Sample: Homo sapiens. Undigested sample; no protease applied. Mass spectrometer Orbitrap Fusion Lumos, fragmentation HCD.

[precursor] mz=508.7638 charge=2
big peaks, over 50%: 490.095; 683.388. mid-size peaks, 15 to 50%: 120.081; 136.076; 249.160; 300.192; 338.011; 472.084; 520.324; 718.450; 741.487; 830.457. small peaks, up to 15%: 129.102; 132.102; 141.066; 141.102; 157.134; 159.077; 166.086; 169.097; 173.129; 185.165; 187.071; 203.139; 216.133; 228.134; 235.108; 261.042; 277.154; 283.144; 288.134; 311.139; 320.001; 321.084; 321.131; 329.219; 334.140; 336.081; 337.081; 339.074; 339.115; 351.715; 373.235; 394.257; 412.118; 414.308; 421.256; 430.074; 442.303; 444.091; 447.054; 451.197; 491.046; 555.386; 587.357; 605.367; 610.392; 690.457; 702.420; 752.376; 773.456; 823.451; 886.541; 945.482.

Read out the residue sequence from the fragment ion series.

From precursor m/z 508.7638 and charge 2+, the neutral mass comes to 1015.513 Da.

y ions read from the C-terminal end; the starting point is water plus a proton (19.018):
y1 166.086: +147.068 = F
y3 421.256: +255.170 = a gap consistent with R + V
y4 520.324: +99.068 = V
y5 683.388: +163.064 = Y
y6 830.457: +147.069 = F
y7 945.482: +115.025 = D
Subtract the last y ion from the whole peptide (MH+): 71.04 = A

b series, read from the N-terminus, starting from a proton (1.007):
b 187.071: +186.064 = a gap consistent with W, or A + D, or E + G
b 334.140: +147.069 = F
b 752.376: +418.236 = a stretch of undetermined residues
Difference between MH+ less water and the last b ion: 246.13 = a gap consistent with F + V

Joining the ladders at b 752.376 and y 421.256: 156.10 = R
Joining the ladders at b 752.376 and y 166.086: 99.07 = V

Peptide match ADFYVRVF; calc. mass 1015.513 Da.

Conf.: 99%
Peak identities:
mz,ion
166.086,y1
421.256,y3
520.324,y4
683.388,y5
830.457,y6
945.482,y7
187.071,b2
334.140,b3
752.376,b6
159.077,a2
120.081,immonium F
136.076,immonium Y
Probable second peptide in the scan: YLSKIIPAL, 2+, precursor 509.32. Ions: y1 132.102, y2 203.139, b2 277.154, y3 300.192, b5 605.367, b6 718.450, y7 741.487, b8 886.541